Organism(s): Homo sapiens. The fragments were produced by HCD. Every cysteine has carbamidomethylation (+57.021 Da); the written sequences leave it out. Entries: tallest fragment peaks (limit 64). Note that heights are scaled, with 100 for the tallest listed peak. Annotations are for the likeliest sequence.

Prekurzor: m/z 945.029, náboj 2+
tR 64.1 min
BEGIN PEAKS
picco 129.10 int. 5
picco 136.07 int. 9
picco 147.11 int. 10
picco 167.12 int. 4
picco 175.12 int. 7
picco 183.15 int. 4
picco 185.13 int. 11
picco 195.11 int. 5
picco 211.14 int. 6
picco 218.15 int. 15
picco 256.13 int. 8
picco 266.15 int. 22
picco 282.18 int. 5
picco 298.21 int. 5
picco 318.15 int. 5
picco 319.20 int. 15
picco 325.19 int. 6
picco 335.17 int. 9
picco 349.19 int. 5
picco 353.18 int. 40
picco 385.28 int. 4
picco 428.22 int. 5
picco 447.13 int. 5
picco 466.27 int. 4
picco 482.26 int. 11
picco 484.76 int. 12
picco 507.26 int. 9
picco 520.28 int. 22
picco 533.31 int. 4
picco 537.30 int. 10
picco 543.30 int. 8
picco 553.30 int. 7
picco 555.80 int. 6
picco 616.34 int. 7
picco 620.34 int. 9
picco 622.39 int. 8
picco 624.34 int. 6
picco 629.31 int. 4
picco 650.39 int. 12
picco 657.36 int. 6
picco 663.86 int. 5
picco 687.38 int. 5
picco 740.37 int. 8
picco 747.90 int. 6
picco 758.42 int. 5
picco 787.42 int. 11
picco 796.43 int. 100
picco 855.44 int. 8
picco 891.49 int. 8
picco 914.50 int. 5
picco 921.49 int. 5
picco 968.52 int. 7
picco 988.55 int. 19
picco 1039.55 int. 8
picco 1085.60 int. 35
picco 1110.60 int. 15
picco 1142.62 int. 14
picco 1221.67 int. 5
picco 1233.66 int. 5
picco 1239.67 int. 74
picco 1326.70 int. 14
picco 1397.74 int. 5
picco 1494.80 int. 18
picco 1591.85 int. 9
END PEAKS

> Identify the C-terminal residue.
K, that is, lysine.

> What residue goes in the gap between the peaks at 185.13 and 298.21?
The two peaks differ by 113.08; this matches leucine or isoleucine (L/I), residue mass 113.08.

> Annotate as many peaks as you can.
147.11  y1 +K
218.15  y2 +A
319.20  y3 +T
482.26  y4 +Y
553.30  y5 +A
624.34  y6 +A
891.49  y9 +PGL
988.55  y10 +P
1085.60  y11 +P
543.30  y11++
1142.62  y12 +G
1239.67  y13 +P
620.34  y13++
1326.70  y14 +S
663.86  y14++
1397.74  y15 +A
1494.80  y16 +P
747.90  y16++
1591.85  y17 +P
796.43  y17++
185.13  b2 +LA
298.21  b3 +L
650.39  b7
129.10  y1-H2O
1221.67  y13-H2O
787.42  y17-H2O++
167.12  b2-H2O
622.39  a7
183.15  LP-CO internal
195.11  PP internal
211.14  LP internal
256.13  PAS internal
266.15  PPA internal
282.18  ALP internal
349.19  PGPP internal
353.18  PPAS internal
507.26  PPASPG internal
533.31  PPPGLA internal
136.07  imm(Y)

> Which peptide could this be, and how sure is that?
1) LALPPASPGPPPGLAAYTAK: almost certain

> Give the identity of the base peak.
What appears at m/z 796.43 is y17++, namely the last 17 residues (PPASPGPPPGLAAYTAK), charge 2+.

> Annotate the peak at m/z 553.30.
m/z 553.30: y5, the last 5 residues (AYTAK), charge 1+.

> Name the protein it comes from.
Poly(rC)-binding protein 4 (PCBP4, P57723), residues 366 to 385.